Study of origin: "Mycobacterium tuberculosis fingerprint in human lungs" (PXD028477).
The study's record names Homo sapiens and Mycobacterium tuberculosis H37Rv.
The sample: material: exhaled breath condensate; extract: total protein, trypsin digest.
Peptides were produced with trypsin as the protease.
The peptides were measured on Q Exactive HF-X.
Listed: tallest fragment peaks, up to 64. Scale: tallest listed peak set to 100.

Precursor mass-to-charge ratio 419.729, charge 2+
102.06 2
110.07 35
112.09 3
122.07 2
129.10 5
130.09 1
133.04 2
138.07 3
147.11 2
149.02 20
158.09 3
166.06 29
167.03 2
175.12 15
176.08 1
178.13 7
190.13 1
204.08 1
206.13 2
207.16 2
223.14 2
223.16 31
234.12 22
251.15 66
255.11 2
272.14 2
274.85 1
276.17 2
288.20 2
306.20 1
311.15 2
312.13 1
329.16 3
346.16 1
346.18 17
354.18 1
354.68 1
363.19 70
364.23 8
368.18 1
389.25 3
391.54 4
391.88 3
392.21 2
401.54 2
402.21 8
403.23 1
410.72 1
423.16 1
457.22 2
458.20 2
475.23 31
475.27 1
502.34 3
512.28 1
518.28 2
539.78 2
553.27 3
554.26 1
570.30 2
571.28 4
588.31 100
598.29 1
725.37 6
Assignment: LHLEGNR
Reliability: moderate
Alternative assignments: -
Precursor neutral mass: 837.443 Da
Peak annotations: y1 (175.12); y3 (346.18); y4 (475.23); y5 (588.31); y6 (725.37); y6^2 (363.19); b2 (251.15); b3 (364.23); y1-17 (158.09); y2-17 (272.14); y3-17 (329.16); y4-18 (457.22); y4-17 (458.20); y5-18 (570.30); y5-17 (571.28); y6-18^2 (354.18); y6-17^2 (354.68); b4-18 (475.27); a2 (223.16); prec-18^2 (410.72); imm(E) (102.06); imm(H) (110.07); imm(R-17) (112.09)